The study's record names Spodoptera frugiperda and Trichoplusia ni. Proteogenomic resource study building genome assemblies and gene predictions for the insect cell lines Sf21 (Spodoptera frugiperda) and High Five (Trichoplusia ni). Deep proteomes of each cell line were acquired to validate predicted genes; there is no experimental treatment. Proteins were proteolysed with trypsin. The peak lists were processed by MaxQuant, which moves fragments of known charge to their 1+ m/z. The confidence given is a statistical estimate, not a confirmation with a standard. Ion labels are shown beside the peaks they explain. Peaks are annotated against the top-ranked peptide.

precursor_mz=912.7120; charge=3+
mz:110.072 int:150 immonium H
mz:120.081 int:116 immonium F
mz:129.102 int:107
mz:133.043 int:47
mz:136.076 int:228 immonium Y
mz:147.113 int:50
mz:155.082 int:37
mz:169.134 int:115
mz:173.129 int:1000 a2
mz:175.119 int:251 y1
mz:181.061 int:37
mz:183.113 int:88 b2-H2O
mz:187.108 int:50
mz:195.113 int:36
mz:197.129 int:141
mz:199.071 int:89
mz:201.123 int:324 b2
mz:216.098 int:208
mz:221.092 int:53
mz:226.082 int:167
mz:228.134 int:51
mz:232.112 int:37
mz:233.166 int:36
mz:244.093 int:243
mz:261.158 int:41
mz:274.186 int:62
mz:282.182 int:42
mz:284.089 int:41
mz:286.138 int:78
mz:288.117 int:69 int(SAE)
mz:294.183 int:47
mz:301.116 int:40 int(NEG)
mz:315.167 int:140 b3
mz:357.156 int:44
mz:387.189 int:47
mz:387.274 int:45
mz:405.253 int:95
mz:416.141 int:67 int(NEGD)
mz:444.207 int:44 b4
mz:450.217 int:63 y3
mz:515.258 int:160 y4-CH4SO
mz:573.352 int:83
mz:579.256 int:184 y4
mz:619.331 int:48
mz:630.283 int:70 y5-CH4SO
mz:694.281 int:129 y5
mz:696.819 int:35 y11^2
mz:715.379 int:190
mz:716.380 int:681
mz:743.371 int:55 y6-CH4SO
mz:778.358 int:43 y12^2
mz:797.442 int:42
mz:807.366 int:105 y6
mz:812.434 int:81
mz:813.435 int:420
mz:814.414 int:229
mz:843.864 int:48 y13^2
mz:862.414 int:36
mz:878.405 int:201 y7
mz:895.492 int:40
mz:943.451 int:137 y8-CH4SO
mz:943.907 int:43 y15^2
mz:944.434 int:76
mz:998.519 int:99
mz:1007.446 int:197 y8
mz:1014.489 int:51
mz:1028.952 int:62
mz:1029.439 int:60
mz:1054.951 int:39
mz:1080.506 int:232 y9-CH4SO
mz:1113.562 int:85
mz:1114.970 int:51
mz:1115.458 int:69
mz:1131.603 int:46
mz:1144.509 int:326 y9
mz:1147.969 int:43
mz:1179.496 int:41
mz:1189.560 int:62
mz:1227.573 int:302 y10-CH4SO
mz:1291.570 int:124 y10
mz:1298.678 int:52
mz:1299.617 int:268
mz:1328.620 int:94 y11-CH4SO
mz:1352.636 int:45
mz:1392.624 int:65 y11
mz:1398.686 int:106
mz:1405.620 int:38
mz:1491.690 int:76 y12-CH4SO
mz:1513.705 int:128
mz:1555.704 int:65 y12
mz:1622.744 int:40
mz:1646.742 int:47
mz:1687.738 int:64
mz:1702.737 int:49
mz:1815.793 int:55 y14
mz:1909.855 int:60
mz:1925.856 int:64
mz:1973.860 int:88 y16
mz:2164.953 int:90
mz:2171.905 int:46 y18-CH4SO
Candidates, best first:
#1 SLNEGDM[+15.9949]SAEMYTFHEAIDEM[+15.9949]QR: 0.99
Modified residues: oxidation on M7 and oxidation on M21; Chemical formula: C112H170N30O44S3; Precursor error: -0.3 ppm; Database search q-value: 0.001; Measured neutral mass: 2735.114 Da